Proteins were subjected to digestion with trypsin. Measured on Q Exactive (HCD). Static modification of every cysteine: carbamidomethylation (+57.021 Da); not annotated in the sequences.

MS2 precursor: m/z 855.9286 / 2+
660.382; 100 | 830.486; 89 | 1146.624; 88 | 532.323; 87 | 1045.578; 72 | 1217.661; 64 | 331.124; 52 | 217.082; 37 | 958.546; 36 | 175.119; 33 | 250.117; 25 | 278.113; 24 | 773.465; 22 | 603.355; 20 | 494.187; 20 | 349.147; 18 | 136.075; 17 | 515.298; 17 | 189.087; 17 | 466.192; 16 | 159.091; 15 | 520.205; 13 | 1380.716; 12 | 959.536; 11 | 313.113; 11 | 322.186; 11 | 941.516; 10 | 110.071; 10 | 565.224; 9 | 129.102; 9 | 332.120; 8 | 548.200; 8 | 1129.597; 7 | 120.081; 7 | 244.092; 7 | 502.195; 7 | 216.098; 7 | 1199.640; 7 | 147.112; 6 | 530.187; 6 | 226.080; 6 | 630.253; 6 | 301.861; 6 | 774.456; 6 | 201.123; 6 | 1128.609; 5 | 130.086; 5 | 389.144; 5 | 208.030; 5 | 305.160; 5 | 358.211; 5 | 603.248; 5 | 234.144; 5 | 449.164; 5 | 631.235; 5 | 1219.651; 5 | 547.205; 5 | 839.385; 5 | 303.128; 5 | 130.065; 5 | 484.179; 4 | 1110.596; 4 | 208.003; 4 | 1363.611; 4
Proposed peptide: SENYATSQGIGAPLFR
Est. probability: 0.99
Modified residues: none | Monoisotopic mass: 1709.8373 Da | Mass error: +3.1 ppm | Matched intensity: 84% | Cleavages seen: 13 of 15 | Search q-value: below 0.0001
Assigned peaks:
- y(6)+, 660.382
- y(8)+, 830.486
- y(11)+, 1146.624
- y(4)+, 532.323
- y(10)+, 1045.578
- y(12)+, 1217.661
- b(3)+, 331.124
- b(2)+, 217.082
- y(9)+, 958.546
- y(1)+, 175.119
- internal NY-CO, 250.117
- internal NY, 278.113
- y(7)+, 773.465
- y(5)+, 603.355
- b(4)+, 494.187
- internal NYA, 349.147
- imm. Y, 136.075
- y(4)-NH3+, 515.298
- a(2)+, 189.087
- a(4)+, 466.192
- y(13)+, 1380.716
- b(3)-H2O+, 313.113
- y(2)+, 322.186
- y(9)-NH3+, 941.516
- b(5)+, 565.224
- b(5)-NH3+, 548.200
- y(11)-NH3+, 1129.597
- imm. F, 120.081
- internal EN, 244.092
- internal SQ, 216.098
- y(12)-H2O+, 1199.640
- internal EN-H2O, 226.080
- y(11)-H2O+, 1128.609
- y(2)-NH3+, 305.160
- internal PLF, 358.211
- a(3)+, 303.128